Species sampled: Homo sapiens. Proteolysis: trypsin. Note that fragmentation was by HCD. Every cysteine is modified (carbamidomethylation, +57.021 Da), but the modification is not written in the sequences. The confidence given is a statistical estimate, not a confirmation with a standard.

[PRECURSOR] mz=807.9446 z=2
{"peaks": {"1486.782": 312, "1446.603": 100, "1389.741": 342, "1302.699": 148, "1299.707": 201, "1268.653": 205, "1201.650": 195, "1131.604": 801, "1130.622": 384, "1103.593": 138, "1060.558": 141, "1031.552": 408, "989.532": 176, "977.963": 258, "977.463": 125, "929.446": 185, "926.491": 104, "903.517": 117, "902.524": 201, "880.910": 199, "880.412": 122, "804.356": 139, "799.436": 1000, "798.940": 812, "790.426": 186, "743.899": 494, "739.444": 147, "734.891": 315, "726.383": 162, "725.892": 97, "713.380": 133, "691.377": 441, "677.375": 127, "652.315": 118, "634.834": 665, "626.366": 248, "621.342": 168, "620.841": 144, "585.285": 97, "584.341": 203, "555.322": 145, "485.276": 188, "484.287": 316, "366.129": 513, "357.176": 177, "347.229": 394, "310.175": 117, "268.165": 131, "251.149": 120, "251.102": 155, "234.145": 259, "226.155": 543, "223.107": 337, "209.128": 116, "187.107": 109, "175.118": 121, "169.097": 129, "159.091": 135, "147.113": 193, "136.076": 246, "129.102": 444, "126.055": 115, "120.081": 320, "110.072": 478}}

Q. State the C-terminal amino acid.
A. Lysine, K.

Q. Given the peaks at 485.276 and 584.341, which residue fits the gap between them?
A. The two peaks differ by 99.065; this matches valine (V), residue mass 99.068.

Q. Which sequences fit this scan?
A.
1. KPSTAVEYLAAHLSK - near certain, 99%

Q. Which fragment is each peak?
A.
147.113  y1
234.145  y2
347.229  y3
484.287  y4
555.322  y5
626.366  y6
739.444  y7
1031.552  y9
1130.622  y10
1201.650  y11
1302.699  y12
1389.741  y13
1486.782  y14
743.899  y14^2
226.155  b2
485.276  b5
584.341  b6
713.380  b7
989.532  b9
1060.558  b10
1131.604  b11
1268.653  b12
634.834  b12^2
691.377  b13^2
734.891  b14^2
129.102  y1-18
209.128  b2-17
725.892  b14-18^2
726.383  b14-17^2
798.940  p-18^2
799.436  p-17^2
251.149  int. HL
357.176  int. PSTA
585.285  int. PSTAVE
110.072  Imm-H
136.076  Imm-Y

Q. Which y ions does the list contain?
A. y1, y2, y3, y4, y5, y6, y7, y9, y10, y11, y12, y13 and y14.

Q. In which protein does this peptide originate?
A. GATOR2 complex protein WDR59 (WDR59, Q6PJI9), residues 179 to 193.

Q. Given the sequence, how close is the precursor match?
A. m/z (calc) = 807.9461; error = -1.9 ppm.